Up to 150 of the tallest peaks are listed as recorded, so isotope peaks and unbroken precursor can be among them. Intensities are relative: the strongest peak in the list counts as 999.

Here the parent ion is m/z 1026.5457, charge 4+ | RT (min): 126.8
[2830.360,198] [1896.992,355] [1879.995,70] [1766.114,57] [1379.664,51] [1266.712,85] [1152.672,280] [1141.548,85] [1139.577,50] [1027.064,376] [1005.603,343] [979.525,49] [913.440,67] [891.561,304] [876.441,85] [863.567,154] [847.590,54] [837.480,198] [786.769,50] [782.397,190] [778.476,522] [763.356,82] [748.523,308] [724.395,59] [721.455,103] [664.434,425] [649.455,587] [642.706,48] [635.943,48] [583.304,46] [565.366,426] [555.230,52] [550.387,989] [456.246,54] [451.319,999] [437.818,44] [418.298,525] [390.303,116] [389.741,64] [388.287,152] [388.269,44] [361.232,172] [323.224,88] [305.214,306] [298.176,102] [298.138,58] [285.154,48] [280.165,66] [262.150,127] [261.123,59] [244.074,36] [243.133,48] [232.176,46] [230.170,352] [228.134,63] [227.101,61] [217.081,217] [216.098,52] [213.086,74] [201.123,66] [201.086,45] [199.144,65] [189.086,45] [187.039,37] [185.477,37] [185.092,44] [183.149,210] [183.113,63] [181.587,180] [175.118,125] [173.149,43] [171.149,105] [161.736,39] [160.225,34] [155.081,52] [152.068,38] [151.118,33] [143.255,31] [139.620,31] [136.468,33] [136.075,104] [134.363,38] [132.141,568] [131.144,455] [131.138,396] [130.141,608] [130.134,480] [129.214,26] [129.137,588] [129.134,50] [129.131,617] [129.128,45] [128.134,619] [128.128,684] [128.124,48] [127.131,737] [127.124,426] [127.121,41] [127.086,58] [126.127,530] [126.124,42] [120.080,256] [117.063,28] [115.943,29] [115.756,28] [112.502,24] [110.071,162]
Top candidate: [TMTpro]-LFVGGLNFNTDEQALEDHFSSFGPISEVVVVK[TMTpro] - strong
Elemental formula: C176[13C]14H290N40[15N]4O56 | Error: -0.3 ppm | Explained intensity: 76% | Bond coverage: 15 of 31 | Source protein: RNA-binding protein 3 (Rbm3, O89086) | Position in protein: 8-39 | Species: Mus musculus | Measured neutral mass: 4102.154 Da | Order taken from the database: T10-G23, P24-E27
Interpreted peaks:
110.071	Imm-H
120.080	Imm-F
126.124	reporter
126.127	reporter
127.086	internal-GP-CO
127.121	reporter
127.124	reporter
127.131	reporter
128.124	reporter
128.128	reporter
128.134	reporter
129.128	reporter
129.131	reporter
129.134	reporter
129.137	reporter
130.134	reporter
130.141	reporter
131.138	reporter
131.144	reporter
132.141	reporter
155.081	internal-GP
171.149	internal-VV-CO
183.113	internal-IS-H2O
189.086	internal-TD-CO
199.144	internal-VV
201.123	internal-IS
216.098	internal-NT
217.081	internal-TD
228.134	internal-LN
243.133	internal-LE
280.165	internal-PIS-H2O
285.154	internal-GLN
298.176	internal-PIS
305.214	intact tag
390.303	a1
418.298	b1
451.319	y1
550.387	y2
565.366	b2
649.455	y3
664.434	b3
721.455	b4
748.523	y4
778.476	b5
847.590	y5
863.567	a6
891.561	b6
1005.603	b7
1152.672	b8
1266.712	b9
2830.360	b23
Another precursor seems to contribute: [TMTpro]-GTFGDMLDTPDPYVELFISTTPDSR, 3+, precursor 1026.84. Ions: y1 175.118, y2 262.150, y7 763.356, b5 782.397, y8 876.441, b6 913.440, b8 1141.548

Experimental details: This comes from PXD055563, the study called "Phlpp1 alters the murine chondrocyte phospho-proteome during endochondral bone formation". The sample under study is from Mus musculus. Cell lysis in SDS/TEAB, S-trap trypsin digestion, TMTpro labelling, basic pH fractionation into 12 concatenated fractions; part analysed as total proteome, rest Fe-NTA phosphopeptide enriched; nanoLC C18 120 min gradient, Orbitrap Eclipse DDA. Conditions of this sample: material: chondrocytes; extract: total protein (unenriched); fraction: 12. The sample was digested using trypsin.